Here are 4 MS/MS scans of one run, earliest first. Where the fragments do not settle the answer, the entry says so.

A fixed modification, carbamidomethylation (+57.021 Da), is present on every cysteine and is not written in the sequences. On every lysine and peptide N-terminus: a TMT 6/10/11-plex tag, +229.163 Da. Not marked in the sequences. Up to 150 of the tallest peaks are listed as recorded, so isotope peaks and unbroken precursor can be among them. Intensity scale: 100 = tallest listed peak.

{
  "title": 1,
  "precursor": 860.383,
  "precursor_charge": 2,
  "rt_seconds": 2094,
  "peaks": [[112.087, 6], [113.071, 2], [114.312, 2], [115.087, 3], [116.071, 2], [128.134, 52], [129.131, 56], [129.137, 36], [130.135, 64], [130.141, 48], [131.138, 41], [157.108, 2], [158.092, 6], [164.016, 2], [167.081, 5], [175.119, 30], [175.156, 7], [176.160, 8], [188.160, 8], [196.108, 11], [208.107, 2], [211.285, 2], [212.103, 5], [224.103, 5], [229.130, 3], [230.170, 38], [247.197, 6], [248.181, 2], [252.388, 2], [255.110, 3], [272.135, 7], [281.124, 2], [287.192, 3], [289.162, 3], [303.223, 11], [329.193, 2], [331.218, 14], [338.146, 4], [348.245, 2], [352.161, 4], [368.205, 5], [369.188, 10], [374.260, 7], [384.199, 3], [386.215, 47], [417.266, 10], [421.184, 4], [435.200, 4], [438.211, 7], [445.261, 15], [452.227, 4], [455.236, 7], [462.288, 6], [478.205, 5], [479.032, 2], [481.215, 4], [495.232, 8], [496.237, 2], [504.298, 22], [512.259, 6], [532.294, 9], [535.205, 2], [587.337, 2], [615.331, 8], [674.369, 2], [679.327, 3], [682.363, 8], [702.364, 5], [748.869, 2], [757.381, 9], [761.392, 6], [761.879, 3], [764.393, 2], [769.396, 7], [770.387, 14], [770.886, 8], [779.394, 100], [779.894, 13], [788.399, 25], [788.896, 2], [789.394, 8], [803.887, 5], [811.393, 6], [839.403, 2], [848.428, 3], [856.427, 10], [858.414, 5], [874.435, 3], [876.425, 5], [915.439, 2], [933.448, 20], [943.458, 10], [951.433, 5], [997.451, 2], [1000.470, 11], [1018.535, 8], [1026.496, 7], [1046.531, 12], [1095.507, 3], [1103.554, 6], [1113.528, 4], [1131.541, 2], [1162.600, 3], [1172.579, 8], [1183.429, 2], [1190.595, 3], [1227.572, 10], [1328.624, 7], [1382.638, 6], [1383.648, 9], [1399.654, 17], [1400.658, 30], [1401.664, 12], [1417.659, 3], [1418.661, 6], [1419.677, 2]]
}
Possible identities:
1. TNSM[Oxidation]SSSGLGS[Phospho]PNR | firm, 99%
Peak labels: imm(R-NH3) (112.087); tag reporter (128.134); tag reporter (129.131); tag reporter (129.137); tag reporter (130.135); tag reporter (130.141); tag reporter (131.138); y(1)-H2O (157.108); y(1)-NH3 (158.092); y(1) (175.119); intact tag (230.170); y(2)-NH3 (272.135); y(2) (289.162); a(1) (303.223); b(1) (331.218); y(3)-H2O (368.205); y(3)-NH3 (369.188); y(3) (386.215); a(2) (417.266); b(2) (445.261); y(4)-H3PO4 (455.236); a(3) (504.298); y(5)-H3PO4 (512.259); b(3) (532.294); y(4)-H2O (535.205); b(4)-CH4SO (615.331); b(4) (679.327); y(7)-H3PO4 (682.363); b(5)-CH4SO (702.364); y(8)-H3PO4 (769.396); b(6)-CH4SO (789.394); precursor-H3PO4^2 (811.393); y(9)-H3PO4 (856.427); b(7)-CH4SO (876.425); b(8)-CH4SO (933.448); y(10)-H3PO4 (943.458); b(8) (997.451); b(9)-CH4SO (1046.531); b(10)-CH4SO (1103.554)

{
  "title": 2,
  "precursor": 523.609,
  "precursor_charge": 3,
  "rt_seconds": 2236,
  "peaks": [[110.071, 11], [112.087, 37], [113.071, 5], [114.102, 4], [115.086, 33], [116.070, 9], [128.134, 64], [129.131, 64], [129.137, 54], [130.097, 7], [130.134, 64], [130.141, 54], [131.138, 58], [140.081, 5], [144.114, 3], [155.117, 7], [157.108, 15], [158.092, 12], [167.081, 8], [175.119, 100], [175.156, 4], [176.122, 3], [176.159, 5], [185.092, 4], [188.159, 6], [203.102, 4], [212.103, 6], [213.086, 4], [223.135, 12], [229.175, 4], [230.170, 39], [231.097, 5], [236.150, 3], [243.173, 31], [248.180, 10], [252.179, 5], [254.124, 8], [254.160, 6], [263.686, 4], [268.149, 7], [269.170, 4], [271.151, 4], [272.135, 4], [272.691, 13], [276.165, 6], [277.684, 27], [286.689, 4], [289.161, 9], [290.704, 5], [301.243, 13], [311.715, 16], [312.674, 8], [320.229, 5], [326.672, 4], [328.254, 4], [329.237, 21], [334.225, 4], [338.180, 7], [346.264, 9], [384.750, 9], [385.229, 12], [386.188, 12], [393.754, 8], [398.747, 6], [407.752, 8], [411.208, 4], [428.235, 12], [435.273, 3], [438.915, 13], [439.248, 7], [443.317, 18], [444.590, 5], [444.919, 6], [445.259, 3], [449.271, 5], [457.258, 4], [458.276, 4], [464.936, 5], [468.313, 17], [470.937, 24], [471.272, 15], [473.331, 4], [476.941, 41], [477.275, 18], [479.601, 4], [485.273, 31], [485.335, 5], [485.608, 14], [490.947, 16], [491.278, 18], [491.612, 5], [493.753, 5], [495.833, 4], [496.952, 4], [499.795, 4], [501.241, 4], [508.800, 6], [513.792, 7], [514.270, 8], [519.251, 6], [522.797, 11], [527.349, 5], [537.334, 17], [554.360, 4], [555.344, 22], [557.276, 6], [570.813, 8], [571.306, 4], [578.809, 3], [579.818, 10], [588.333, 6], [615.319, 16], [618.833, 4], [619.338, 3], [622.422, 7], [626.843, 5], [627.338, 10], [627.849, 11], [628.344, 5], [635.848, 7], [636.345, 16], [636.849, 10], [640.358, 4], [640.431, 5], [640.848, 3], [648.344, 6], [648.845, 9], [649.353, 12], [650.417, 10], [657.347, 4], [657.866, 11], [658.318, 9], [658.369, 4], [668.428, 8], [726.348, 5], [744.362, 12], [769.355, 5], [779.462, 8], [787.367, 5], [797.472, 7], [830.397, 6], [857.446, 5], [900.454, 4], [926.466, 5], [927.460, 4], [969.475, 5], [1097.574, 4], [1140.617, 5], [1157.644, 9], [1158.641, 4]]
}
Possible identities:
1. VRS[Phospho]LETENRR | firm, 98%
Peak labels: imm(R-NH3) (112.087); tag reporter (128.134); tag reporter (129.131); tag reporter (129.137); tag reporter (130.134); tag reporter (130.141); tag reporter (131.138); y(1)-H2O (157.108); y(1)-NH3 (158.092); y(1) (175.119); y(1) isotope (176.122); y(3)^2 (223.135); intact tag (230.170); b(2)^2 (243.173); b(3)-H3PO4^2 (277.684); a(1) (301.243); b(3)^2 (326.672); b(1) (329.237); b(4)-H3PO4^2 (334.225); y(5)^2 (338.180); b(5)-H3PO4^2 (398.747); y(3)-NH3 (428.235); b(6)-H3PO4^2 (449.271); b(2)-NH3 (468.313); b(2) (485.335); precursor-H3PO4^3 (490.947); precursor-H3PO4^3 isotope (491.278); precursor-H3PO4^3 2nd isotope (491.612); y(8)-H3PO4^2 (493.753); int. TENR (501.241); b(7)-H3PO4^2 (513.792); b(3)-H3PO4 (554.360); y(4)-NH3 (557.276); b(8)-H3PO4^2 (570.813); y(5)-H2O (657.347); y(6)-NH3 (787.367); y(7)-NH3 (900.454); b(8)-H3PO4 (1140.617)

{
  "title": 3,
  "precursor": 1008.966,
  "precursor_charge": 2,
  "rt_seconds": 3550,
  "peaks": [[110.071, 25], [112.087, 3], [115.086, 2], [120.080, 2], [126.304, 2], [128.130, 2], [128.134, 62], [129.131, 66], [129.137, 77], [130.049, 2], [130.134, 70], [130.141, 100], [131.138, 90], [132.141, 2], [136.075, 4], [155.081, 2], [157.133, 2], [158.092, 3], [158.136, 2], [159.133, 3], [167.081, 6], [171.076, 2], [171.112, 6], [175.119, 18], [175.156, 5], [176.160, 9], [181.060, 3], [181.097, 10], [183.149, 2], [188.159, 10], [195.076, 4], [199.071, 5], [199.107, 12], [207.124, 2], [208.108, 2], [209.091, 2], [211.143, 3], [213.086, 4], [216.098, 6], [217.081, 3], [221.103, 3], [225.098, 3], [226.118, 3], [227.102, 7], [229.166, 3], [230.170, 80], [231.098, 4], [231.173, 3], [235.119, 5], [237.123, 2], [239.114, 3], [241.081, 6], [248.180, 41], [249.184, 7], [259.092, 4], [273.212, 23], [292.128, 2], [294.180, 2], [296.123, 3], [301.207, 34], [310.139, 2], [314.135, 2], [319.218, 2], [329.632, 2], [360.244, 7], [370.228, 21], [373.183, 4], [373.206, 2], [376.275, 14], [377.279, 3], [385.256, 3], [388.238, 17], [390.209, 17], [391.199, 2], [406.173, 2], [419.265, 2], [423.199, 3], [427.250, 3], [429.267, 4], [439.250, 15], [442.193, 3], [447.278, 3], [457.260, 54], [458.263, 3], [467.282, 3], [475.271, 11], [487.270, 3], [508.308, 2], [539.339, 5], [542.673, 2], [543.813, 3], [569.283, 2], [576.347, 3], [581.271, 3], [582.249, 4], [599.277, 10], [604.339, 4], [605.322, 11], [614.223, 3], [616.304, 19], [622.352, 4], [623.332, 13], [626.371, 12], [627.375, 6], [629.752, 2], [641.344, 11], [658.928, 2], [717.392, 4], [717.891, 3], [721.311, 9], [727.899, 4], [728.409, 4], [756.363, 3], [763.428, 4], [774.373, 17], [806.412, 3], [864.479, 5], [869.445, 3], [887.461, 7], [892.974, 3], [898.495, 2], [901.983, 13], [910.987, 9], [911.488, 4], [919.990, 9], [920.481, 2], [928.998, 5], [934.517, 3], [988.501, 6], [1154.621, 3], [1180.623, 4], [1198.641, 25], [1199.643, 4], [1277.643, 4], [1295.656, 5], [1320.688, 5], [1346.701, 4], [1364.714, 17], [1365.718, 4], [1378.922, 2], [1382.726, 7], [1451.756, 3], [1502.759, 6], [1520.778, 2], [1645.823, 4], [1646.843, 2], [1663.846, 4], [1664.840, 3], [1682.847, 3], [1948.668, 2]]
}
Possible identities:
1. ASS[Phospho]PS[Phospho]PLTIGTPESQR | good, 95%
2. AS[Phospho]SPS[Phospho]PLTIGTPESQR | speculative, 5%
Peak labels, assuming the first: imm(R-NH3) (112.087); tag reporter (128.130); tag reporter (128.134); tag reporter (129.131); tag reporter (129.137); tag reporter (130.134); tag reporter (130.141); tag reporter (131.138); tag reporter isotope (132.141); y(1)-NH3 (158.092); y(1) (175.119); intact tag (230.170); intact tag isotope (231.173); a(1) (273.212); int. PES-H2O (296.123); b(1) (301.207); int. PES (314.135); a(2) (360.244); b(2)-H2O (370.228); y(3)-NH3 (373.183); int. TIGT (373.206); b(2) (388.238); y(3) (390.209); int. PESQ (442.193); b(3)-H3PO4 (457.260); b(3)-H3PO4 isotope (458.263); y(5)-NH3 (599.277); y(5) (616.304); b(5)-H3PO4 (721.311); y(7)-H2O (756.363); y(7) (774.373); y(8)-H2O (869.445); y(8) (887.461); y(9) (988.501); y(11)-H2O (1180.623); y(11) (1198.641); y(11) isotope (1199.643); y(13)-H3PO4 (1364.714); y(13)-H3PO4 isotope (1365.718)

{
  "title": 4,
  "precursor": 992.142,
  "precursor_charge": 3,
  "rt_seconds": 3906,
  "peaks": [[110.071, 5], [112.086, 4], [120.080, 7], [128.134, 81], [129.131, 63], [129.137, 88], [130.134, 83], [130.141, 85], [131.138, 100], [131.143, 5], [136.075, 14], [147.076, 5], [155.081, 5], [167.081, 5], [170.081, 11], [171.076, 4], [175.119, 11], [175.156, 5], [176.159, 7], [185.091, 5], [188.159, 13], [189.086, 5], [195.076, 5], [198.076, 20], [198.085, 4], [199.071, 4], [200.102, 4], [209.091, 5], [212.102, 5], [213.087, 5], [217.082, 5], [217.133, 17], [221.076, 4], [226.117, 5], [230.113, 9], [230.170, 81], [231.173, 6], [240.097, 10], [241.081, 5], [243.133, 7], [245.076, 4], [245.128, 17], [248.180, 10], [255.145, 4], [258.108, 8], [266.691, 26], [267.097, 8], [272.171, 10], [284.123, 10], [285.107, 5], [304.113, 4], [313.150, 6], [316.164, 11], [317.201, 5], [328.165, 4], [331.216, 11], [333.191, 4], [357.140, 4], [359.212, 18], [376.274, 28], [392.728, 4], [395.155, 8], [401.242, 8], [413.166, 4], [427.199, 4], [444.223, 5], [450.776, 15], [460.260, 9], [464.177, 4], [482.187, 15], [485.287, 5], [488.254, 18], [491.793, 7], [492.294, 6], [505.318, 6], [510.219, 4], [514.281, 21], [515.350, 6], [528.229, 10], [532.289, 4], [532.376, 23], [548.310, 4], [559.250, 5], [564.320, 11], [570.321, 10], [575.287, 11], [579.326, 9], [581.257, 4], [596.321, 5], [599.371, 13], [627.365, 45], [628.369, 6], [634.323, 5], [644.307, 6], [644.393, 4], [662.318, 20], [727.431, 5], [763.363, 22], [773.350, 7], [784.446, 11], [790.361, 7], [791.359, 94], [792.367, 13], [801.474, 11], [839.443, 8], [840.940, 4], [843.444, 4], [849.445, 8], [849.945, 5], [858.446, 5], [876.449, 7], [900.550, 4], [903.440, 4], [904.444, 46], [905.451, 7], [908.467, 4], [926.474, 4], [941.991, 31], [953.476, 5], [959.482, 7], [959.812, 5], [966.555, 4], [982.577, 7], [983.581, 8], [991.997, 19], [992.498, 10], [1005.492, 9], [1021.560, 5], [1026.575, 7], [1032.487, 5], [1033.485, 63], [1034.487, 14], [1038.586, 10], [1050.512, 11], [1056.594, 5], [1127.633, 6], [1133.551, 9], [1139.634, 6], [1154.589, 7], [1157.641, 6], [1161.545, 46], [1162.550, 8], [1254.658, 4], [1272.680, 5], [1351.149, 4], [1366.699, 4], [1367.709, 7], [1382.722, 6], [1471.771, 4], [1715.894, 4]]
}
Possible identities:
1. EESSELEQPFAQDTSS[Phospho]VGPDRK | fair, 80%
2. EESSELEQPFAQDTS[Phospho]SVGPDRK | speculative, 15%
Peak labels, assuming the first: imm(R-NH3) (112.086); imm(F) (120.080); tag reporter (128.134); tag reporter (129.131); tag reporter (129.137); tag reporter (130.134); tag reporter (130.141); tag reporter (131.138); tag reporter (131.143); int. GP (155.081); int. TS-H2O (171.076); int. PD-CO (185.091); int. TS (189.086); int. ES-H2O (199.071); int. AQ (200.102); int. PD (213.087); int. ES (217.082); int. PF-CO (217.133); int. QP (226.117); int. EQ-CO (230.113); intact tag (230.170); intact tag isotope (231.173); int. EQ-H2O (240.097); int. EL (243.133); int. PF (245.128); int. EQ (258.108); y(2)^2 (266.691); int. ESS (304.113); int. PFA (316.164); a(1) (331.216); b(1) (359.212); y(1) (376.274); y(5)-NH3^2 (392.728); y(5)^2 (401.242); int. QPFA (444.223); y(6)^2 (450.776); a(2) (460.260); y(7)-H3PO4^2 (485.287); b(2) (488.254); y(2)-NH3 (515.350); y(2) (532.376); int. PFAQD (559.250); b(3) (575.287); y(9)-H3PO4^2 (579.326); a(4) (634.323); b(4)-H2O (644.307); b(4) (662.318); y(4)-NH3 (727.431); a(5) (763.363); b(5)-H2O (773.350); y(5)-NH3 (784.446); b(5) (791.359); b(5) isotope (792.367); y(5) (801.474); y(14)-H3PO4^2 (858.446); a(6) (876.449); y(6) (900.550); b(6) (904.444); b(6) isotope (905.451); precursor-H3PO4^3 (959.482); precursor-H3PO4^3 isotope (959.812); a(7) (1005.492); b(7) (1033.485); b(7) isotope (1034.487); y(7)-NH3 (1050.512); y(8)-H3PO4 (1056.594); a(8) (1133.551); y(9)-H3PO4 (1157.641); b(8) (1161.545); b(8) isotope (1162.550); y(10)-H3PO4 (1272.680); y(12)-H3PO4 (1471.771); y(14)-H3PO4 (1715.894)

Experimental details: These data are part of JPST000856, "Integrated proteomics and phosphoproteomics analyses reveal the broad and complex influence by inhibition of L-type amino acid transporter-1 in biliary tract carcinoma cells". Taxonomy: Homo sapiens. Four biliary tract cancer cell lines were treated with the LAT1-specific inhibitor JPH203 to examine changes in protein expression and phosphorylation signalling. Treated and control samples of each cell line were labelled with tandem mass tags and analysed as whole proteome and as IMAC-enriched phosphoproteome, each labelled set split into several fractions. Experimental condition: strain: KKU-213; material: biliary tract cancer cells; extract: IMAC phosphopeptide enrichment. Protease for the digest: trypsin. Spectra from Q Exactive.